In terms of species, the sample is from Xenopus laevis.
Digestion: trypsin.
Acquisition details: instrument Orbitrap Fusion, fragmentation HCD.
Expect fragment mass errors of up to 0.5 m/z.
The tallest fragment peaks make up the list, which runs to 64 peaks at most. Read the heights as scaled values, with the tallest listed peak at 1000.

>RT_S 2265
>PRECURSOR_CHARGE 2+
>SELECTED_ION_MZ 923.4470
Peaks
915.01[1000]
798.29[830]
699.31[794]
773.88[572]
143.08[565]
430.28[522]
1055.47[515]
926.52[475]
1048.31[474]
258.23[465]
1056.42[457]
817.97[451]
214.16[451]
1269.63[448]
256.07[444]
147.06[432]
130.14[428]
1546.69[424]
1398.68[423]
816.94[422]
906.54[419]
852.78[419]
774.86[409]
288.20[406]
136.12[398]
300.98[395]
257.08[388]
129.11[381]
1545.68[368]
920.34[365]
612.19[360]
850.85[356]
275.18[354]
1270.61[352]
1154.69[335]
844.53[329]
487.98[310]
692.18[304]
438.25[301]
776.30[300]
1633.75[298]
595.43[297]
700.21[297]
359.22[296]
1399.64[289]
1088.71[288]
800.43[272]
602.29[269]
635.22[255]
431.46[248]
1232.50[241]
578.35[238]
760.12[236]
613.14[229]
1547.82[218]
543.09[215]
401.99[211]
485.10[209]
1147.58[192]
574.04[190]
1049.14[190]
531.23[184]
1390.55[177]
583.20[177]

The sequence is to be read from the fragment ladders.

Since the precursor at m/z 923.4470 has charge 2+, its neutral mass is 1844.879 Da.

y series, read from the C-terminus, starting from water plus a proton (19.018):
y1 147.06: +128.04 = K/Q
y2 275.18: +128.12 = K/Q
y3 438.25: +163.07 = Y
y5 612.19: +173.94 = a gap that fits A + C, or S + S (order open)
y6 699.31: +87.12 = S
y7 798.29: +98.98 = V
y8 926.52: +128.23 = K/Q
y9 1055.47: +128.95 = E
y10 1154.69: +99.22 = V
y11 1269.63: +114.94 = D
y12 1398.68: +129.05 = E
y13 1545.68: +147.00 = F
Step from the final y ion to the whole peptide (MH+): 300.21 = a gap that fits H + Y, or N + W (order open)

Reading the b ions from the N-terminus, with a proton (1.007) as the start:
b2 143.08: +142.07 = possibly A + A
b3 214.16: +71.08 = A
b? 692.18: +478.02 = residues left unassigned
b? 920.34: +228.16 = a gap that fits D + L/I, or E + V, or M + P, or N + N (order open)
b? 1147.58: +227.24 = a gap that fits A + R, or K/Q + V, or L/I + N (order open)

From b 214.16, y 1545.68 and the neutral mass: 87.05 = S

What the steps support is (142.07 Da)ASFEDVE(K/Q)VS(173.94 Da)Y(K/Q)(K/Q); they leave the rest open.

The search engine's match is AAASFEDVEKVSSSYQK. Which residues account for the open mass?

AA accounts for the 142.07 gap (calc. 142.074).
SS accounts for the 173.94 gap (calc. 174.064).
Whole peptide: calculated 1844.879 Da, measured 1844.879.

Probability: 0.99
Peak assignments: y1-H2O 129.11, Y immonium 136.12, b2 143.08, y1 147.06, b3 214.16, y2 275.18, b5-H2O 430.28, y3 438.25, y5 612.19, y11 2+ 635.22, b7 692.18, y6 699.31, y6 isotope 700.21, y7 798.29, y14 2+ 816.94, b9 920.34, y8 926.52, y9 1055.47, b11 1147.58, y10 1154.69, y11 1269.63, y11 isotope 1270.61, b14-H2O 1390.55, y12 1398.68, y12 isotope 1399.64, y13 1545.68, y13 isotope 1546.69